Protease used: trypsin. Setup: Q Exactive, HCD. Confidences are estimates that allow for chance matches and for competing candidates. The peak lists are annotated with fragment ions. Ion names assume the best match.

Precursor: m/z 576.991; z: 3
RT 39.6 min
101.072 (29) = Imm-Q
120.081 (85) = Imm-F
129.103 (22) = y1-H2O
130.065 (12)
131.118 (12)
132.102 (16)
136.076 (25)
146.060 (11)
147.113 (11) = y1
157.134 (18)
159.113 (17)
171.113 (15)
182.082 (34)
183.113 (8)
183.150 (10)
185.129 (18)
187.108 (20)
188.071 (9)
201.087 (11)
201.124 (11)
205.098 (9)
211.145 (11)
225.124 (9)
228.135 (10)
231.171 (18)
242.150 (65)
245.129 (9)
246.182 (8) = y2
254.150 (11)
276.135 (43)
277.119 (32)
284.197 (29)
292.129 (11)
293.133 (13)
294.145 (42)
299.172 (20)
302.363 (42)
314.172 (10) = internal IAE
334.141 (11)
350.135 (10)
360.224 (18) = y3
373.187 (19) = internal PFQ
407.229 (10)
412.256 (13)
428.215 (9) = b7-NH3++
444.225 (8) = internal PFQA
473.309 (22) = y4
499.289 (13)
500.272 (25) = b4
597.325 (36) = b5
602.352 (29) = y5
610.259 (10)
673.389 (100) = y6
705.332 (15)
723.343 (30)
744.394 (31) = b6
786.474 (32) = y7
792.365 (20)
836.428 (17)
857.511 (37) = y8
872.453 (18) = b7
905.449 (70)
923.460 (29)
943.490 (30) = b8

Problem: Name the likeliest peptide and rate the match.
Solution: KIQ(deam)EPFQAIAELNVK - 0.95

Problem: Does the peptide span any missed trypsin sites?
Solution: Yes; the enzyme missed 1, after K1.

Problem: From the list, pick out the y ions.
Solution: y1, y2, y3, y4, y5, y6, y7 and y8.

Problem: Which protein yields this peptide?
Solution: Phasin family protein (JBK99_07260, A0AAN5Q3Q8), residues 36 to 50 (not unique: other genes encoding it, 4).

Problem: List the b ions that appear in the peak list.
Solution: b4, b5, b6, b7 and b8.